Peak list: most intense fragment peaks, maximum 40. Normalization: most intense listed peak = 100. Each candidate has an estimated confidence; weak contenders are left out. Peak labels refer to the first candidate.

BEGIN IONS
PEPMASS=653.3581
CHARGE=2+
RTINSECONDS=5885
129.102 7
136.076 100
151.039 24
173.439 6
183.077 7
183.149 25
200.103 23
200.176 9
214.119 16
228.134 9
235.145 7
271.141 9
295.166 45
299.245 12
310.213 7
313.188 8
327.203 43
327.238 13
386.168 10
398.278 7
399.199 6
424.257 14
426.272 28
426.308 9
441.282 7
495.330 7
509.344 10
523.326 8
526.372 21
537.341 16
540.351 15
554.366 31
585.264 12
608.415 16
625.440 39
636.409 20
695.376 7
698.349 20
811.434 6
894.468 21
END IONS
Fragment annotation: immonium Y 136.08, b2-NH3 183.08, b2 200.10, b3 271.14, y2 295.17, int. AQAD 386.17, b4 399.20, b6 585.26, b7 698.35, b8 811.43, b9-H2O 894.47
Candidate sequences:
1. AQAQADLLTVYL (firm, 99%)
Mods: none | Chemical formula: C59H96N14O19 | Monoisotopic mass: 1304.6976 Da | Intensity explained: 37% | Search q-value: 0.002 | Neutral mass: 1304.702 Da | Order not shown by the fragments: A1-Q2, A5-D6, T9-V10, Y11-L12

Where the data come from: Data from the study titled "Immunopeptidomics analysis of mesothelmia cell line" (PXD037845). The sample under study is from Homo sapiens. These peptides were analyzed without prior protease digestion. Instrument used: Orbitrap Fusion.